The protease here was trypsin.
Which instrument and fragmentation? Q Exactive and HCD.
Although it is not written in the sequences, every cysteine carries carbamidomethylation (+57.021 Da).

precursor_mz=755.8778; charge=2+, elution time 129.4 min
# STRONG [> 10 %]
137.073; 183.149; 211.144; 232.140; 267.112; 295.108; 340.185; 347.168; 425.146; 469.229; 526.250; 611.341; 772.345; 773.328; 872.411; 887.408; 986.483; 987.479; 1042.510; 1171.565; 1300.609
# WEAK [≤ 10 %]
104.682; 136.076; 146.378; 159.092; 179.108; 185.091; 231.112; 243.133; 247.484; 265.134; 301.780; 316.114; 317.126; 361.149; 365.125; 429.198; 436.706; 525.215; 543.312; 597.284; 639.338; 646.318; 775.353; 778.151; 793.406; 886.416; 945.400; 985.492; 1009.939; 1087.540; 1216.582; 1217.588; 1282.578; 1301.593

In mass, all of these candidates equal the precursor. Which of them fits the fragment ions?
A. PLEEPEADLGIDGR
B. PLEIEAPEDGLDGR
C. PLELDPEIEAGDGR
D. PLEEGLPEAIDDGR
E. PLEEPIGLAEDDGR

D

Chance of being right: 0.99
Peak labels: a2 = 183.149, b2 = 211.144, y2 = 232.140, LE internal = 243.133, EEG internal = 316.114, b3 = 340.185, y3 = 347.168, LEEG internal = 429.198, y8^2+ = 436.706, b4 = 469.229, b5 = 526.250, a6 = 611.341, b6 = 639.338, y6 = 646.318, y7 = 775.353, y8 = 872.411, y9 = 985.492, y10 = 1042.510, y11 = 1171.565, y12-18 = 1282.578, y12 = 1300.609